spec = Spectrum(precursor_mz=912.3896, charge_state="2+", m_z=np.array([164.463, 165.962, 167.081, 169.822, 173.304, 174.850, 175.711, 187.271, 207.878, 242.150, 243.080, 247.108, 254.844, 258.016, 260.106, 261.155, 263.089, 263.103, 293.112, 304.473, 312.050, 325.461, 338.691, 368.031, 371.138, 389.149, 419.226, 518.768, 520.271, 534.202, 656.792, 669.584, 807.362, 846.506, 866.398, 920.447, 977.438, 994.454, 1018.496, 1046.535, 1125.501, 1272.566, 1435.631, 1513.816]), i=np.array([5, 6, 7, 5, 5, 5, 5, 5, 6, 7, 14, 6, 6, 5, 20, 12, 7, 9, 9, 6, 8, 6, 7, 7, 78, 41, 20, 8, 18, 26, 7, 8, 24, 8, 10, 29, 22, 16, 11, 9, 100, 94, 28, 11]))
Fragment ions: 261.155 = y2, 419.226 = y4, 520.271 = y5, 866.398 = y7, 994.454 = y8, 1125.501 = y9, 1272.566 = y10, 1435.631 = y11, 389.149 = b3, 977.438 = y8-NH3, 243.080 = b2-H2O, 371.138 = b3-H2O, 534.202 = b4-H2O, 260.106 = internal MQ
Hits:
1. EMQYFMQQW(diox)TGTNK, 90%
Modified residues: dioxidation on W9
Chemical formula: C79H114N20O26S2
Calculated monoisotopic mass: 1822.7655 Da
Intensity explained: 67%
Bond coverage: 8 of 13
From protein: Microtubule-associated protein 1B (Map1b, P14873)
Precursor neutral mass: 1822.765 Da

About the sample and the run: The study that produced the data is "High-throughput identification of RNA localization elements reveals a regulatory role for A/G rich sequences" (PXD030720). Taxonomy: Mus musculus. Sample details: material: RNA pull-down eluate from differentiated neuronal cell lysate; extract: desthiobiotinylated RNA affinity purification. Peptides were produced with trypsin as the protease. Spectra from Q Exactive HF. The software merged each recognised isotope cluster into one peak at charge 1.